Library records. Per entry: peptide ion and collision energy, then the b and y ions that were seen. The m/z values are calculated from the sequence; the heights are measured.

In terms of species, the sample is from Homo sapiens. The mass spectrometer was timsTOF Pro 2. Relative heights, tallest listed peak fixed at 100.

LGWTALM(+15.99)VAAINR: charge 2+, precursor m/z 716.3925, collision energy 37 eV
402.246 60 y3
458.240 62 b4
473.283 67 y4
544.320 55 y5
643.389 48 y6
789.396 53 b7
790.424 100 y7
888.465 60 b8
903.508 55 y8
974.545 52 y9
1075.593 51 y10
1261.672 71 y11

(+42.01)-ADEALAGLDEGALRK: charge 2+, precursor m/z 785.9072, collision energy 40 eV
229.082 52 b2
303.214 51 y2
358.124 93 b3
416.298 59 y3
429.162 100 b4
542.246 45 b5
544.357 39 y5
613.283 86 b6
670.304 52 b7
673.399 28 y6
783.388 38 b8
788.426 28 y7
901.510 28 y8
958.532 31 y9
1029.569 61 y10
1142.653 31 y11
1213.690 25 y12

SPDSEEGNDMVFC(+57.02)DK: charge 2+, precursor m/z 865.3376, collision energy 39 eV
300.119 87 b3
387.151 99 b4
422.170 100 y3
516.194 41 b5
569.239 61 y4
645.236 65 b6
799.348 60 y6
816.301 49 b8
1085.439 41 y9
1343.524 46 y11

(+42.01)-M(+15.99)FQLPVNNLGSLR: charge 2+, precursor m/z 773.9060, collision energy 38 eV
337.122 13 b2
432.257 37 y4
465.180 100 b3
578.264 25 b4
659.383 43 y6
773.426 34 y7
872.495 24 y8
969.548 43 y9
1002.471 3 b8
1082.632 14 y10
1210.690 19 y11
1357.759 28 y12

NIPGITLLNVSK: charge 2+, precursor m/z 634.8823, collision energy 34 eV
228.134 12 b2
234.145 14 y2
325.187 9 b3
333.213 13 y3
382.208 11 b4
447.256 21 y4
495.293 9 b5
560.340 23 y5
596.340 14 b6
673.424 25 y6
709.424 21 b7
774.472 52 y7
822.508 5 b8
887.556 7 y8
936.551 12 b9
944.578 19 y9
1041.630 100 y10

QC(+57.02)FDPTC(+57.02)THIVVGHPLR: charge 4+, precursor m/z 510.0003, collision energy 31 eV
289.096 53 b2
385.256 61 y3
514.312 88 y9++
522.315 43 y4
551.192 20 b4
564.835 32 y10++
574.218 24 b9++
579.336 36 y5
644.851 43 y11++
678.405 53 y6
695.375 37 y12++
743.901 67 y13++
777.473 100 y7
801.414 37 y14++
875.395 43 b15++
890.557 54 y8
1027.616 47 y9
1128.664 32 y10

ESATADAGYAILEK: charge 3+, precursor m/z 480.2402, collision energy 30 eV
276.155 53 y2
288.119 41 b3
389.167 35 b4
389.239 45 y3
460.204 25 b5
502.324 43 y4
573.361 100 y5
575.231 87 b6
646.268 30 b7
703.289 46 b8
736.424 50 y6
793.445 35 y7
937.390 28 b10
979.509 25 y9
1050.547 34 y10

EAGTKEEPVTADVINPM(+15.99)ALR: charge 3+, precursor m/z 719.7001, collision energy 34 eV
302.168 49 y5++
506.276 17 y4
521.756 23 b10++
603.328 100 y5
608.821 50 y11++
614.788 46 b12++
616.294 31 b6
664.322 57 b13++
717.371 74 y6
720.865 30 b14++
745.336 35 b7
777.886 34 b15++
830.455 85 y7
842.389 14 b8
929.524 3 y8
941.457 27 b9
950.496 24 y17++
991.991 29 b19++
1042.505 36 b10
1044.551 43 y9
1228.569 34 b12
1327.638 16 b13

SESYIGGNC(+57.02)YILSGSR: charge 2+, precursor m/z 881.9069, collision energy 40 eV
217.082 23 b2
304.114 49 b3
406.204 55 y4
467.177 51 b4
519.289 37 y5
580.261 100 b5
632.373 43 y6
637.283 64 b6
694.304 54 b7
795.436 72 y7
808.347 32 b8
955.467 40 y8
1069.510 35 y9
1126.531 49 y10
1183.552 43 y11
1244.525 37 b11
1357.609 31 b12

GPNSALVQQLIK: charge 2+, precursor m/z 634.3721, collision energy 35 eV
260.197 38 y2
269.124 38 b3
356.156 71 b4
427.194 88 b5
501.340 30 y4
540.278 65 b6
629.398 31 y5
639.346 30 b7
728.466 54 y6
841.551 100 y7
895.463 20 b9
912.588 11 y8
999.620 18 y9
1008.547 34 b10
1113.663 26 y10
1121.631 15 b11

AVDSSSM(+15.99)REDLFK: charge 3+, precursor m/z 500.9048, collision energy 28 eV
407.265 11 y3
521.255 27 y8++
564.771 28 y9++
608.287 36 y10++
651.335 22 y5
665.801 100 y11++
694.271 10 b7
715.335 26 y12++

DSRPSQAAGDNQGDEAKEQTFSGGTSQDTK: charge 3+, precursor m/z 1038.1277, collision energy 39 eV
793.369 34 y8
813.385 49 b8
880.401 100 y9
943.424 15 y18++
1027.469 65 y10
1099.476 27 b11
1385.618 41 y13

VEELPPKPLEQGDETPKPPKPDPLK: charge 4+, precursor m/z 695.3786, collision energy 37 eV
357.250 83 y3
358.161 52 b3
446.269 86 y8++
472.277 55 y4
568.298 46 b5
569.329 64 y5
759.912 63 y14++
888.462 51 y16++
891.530 50 y8
993.531 100 y18++